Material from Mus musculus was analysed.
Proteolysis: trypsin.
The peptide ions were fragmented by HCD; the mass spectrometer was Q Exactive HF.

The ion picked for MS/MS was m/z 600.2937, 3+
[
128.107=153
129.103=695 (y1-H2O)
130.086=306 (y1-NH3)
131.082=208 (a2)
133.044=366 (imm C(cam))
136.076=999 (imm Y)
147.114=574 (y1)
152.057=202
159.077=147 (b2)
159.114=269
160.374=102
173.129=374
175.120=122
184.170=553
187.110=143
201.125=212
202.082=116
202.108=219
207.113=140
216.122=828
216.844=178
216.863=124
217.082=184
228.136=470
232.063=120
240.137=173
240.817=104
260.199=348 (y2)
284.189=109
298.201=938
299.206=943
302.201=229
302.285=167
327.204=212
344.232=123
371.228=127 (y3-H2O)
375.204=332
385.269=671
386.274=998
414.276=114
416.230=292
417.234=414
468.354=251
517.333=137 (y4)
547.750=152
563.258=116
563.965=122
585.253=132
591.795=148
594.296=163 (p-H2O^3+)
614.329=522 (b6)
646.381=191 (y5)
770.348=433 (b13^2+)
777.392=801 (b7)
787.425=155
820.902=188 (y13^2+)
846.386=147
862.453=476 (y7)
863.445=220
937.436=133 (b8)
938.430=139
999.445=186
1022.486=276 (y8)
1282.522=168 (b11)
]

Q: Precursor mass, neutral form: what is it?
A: That works out to 1797.859 Da: (m/z − 1.00728) × 3.

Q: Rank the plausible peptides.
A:
1) SALRDAYC[+57.0215]SEEKELK (99%)